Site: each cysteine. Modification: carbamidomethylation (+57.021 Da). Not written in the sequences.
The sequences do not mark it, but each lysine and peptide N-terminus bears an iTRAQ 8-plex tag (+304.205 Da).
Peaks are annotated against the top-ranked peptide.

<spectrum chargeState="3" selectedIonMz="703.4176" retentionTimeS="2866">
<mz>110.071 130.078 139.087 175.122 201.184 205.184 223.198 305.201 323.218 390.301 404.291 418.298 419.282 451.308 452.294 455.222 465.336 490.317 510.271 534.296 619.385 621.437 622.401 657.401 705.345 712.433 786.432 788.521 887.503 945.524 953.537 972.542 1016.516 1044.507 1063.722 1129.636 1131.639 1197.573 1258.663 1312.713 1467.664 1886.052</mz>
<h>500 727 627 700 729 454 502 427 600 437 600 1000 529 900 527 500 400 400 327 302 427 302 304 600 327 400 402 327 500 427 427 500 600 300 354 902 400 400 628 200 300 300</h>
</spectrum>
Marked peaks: 175.12: y1, 657.40: y5, 786.43: y6, 887.50: y7, 1129.64: y9, 1258.66: y10, 418.30: b1, 490.32: b3++, 390.30: a1
Call: IKELETEIQQLR, 99%
Mods: only the fixed ones
Error: -7.2 ppm
Share of listed intensity explained: 27%
Backbone bonds with an ion: 7 of 11
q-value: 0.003
Source protein: Diaphanous related formin 2 (DIAPH2, A0ABI7W1M4)
Species: Felis catus
Observed mass: 2107.231 Da
Order not fixed by the main ion series: L4-E5, I8-L11

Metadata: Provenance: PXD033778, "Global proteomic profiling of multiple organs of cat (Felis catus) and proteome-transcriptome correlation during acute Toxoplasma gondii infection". The biological source of the sample is Felis catus. Experimental condition: time: 7 days post-infection. Enzymatic digestion was performed using trypsin. The data come from TripleTOF 5600.